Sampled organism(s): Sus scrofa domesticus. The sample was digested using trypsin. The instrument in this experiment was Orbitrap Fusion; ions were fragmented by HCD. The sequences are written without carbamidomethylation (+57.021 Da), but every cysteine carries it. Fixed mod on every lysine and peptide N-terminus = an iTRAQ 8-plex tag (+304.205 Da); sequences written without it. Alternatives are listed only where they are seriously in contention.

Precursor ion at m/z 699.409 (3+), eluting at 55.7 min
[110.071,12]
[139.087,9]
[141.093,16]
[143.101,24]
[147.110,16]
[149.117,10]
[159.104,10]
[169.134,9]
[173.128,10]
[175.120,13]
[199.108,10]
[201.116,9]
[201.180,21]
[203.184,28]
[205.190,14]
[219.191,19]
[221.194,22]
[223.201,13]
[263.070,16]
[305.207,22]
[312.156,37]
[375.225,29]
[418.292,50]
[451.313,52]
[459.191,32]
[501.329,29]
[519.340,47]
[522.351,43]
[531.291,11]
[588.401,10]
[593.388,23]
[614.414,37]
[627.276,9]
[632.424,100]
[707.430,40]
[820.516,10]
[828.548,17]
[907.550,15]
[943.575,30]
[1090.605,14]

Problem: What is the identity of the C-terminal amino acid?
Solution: K (lysine).

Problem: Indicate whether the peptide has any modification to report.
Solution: The answer is yes: oxidation on M7.

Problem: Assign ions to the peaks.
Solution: 451.313 y1; 522.351 y2; 593.388 y3; 707.430 y4; 820.516 y5; 907.550 y6; 418.292 b1; 519.340 b2; 632.424 b3; 828.548 b5; 943.575 b6; 1090.605 b7; 501.329 b2-18; 614.414 b3-18; 263.070 int. DM(ox); 312.156 int. PVD; 459.191 int. PVDM(ox)

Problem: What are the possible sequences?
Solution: ITIPVDM(ox)VSINAAK (prob. 99%)

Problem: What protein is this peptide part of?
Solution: Nebulin isoform 3 (A0A481BBQ7), residues 3786 to 3799; it is shared, with other genes numbering 50.

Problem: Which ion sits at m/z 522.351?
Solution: m/z 522.351 = y2; the last 2 residues (AK), charge 1+.